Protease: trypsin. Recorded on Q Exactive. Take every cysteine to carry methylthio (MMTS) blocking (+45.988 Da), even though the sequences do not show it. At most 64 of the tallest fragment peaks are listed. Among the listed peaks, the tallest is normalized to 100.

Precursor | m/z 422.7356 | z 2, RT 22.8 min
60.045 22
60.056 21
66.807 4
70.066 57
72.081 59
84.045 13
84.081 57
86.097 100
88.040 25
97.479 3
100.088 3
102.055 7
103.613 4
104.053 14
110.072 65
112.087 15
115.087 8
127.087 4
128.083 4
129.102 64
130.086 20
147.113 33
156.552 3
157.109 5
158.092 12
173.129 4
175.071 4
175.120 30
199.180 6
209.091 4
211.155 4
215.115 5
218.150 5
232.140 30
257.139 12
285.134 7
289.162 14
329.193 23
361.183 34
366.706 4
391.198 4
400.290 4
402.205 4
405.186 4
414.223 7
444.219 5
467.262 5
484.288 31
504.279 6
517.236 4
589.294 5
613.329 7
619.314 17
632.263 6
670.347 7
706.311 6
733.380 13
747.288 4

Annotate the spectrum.
| m/z | ion |
|---|---|
| 175.120 | y1 |
| 232.140 | y2 |
| 361.183 | y3 |
| 589.294 | y5 |
| 484.288 | b4 |
| 613.329 | b5 |
| 670.347 | b6 |
| 157.109 | y1-H2O |
| 158.092 | y1-NH3 |
| 215.115 | y2-NH3 |
| 467.262 | b4-NH3 |
| 414.223 | p-NH3++ |
| 72.081 | imm V |
| 84.045 | imm E-H2O |
| 86.097 | imm L/I |
| 88.040 | imm D |
| 102.055 | imm E |
| 112.087 | imm R-NH3 |

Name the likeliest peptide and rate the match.
1. RVIDEGR - 98%

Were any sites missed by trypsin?
It contains 1, located after R1.

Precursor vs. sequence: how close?
theoretical_mz=422.7354; error=+0.5 ppm.

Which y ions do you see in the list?
y1, y2, y3 and y5.